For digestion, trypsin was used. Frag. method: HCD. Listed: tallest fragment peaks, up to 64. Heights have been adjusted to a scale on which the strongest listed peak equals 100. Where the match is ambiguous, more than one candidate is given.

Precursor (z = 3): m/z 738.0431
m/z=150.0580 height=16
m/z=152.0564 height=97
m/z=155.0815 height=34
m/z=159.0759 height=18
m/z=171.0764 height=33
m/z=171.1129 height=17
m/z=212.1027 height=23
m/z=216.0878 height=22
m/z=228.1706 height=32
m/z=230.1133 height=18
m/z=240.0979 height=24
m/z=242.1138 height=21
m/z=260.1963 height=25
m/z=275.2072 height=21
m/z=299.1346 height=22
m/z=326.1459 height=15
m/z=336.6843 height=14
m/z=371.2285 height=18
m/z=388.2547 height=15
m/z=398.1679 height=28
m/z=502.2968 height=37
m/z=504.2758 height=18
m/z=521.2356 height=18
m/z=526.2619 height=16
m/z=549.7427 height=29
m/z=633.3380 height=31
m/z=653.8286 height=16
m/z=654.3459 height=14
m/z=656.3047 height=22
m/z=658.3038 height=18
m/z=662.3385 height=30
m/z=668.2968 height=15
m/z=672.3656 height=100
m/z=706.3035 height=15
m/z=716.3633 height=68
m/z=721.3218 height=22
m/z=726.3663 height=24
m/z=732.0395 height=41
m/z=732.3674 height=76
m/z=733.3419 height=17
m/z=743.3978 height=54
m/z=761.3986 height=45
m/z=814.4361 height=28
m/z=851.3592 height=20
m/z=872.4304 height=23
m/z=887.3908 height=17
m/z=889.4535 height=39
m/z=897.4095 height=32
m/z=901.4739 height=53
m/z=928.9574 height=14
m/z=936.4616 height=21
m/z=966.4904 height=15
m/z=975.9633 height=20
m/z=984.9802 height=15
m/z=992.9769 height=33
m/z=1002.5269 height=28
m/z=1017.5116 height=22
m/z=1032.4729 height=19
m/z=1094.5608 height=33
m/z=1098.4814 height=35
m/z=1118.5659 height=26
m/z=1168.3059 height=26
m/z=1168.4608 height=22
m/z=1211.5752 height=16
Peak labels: 260.1963 [y2 +LK]; 388.2547 [y3 +Q]; 502.2968 [y4 +N]; 633.3380 [y5 +M]; 761.3986 [y6 +Q]; 889.4535 [y7 +Q]; 1017.5116 [y8 +Q]; 1118.5659 [y9 +T]; 992.9769 [y20^2]; 228.1706 [b2 +VK]; 966.4904 [b12]; 1094.5608 [b13 +Q]; 662.3385 [b15^2 +TQ]; 726.3663 [b16^2 +Q]; 371.2285 [y3-17]; 872.4304 [y7-17]; 653.8286 [b15-17^2]; 732.0395 [prec-18^3]; 732.3674 [prec-17^3]; 212.1027 [internal GGP]; 326.1459 [internal PGGGG]
Ranked matches:
1) VKPTGGPGGGGTQTQQQMNQLK - strong
Monoisotopic mass: 2211.1066 Da
Intensity explained: 34%
Bonds covered: 10 of 21
Measured neutral mass: 2211.107 Da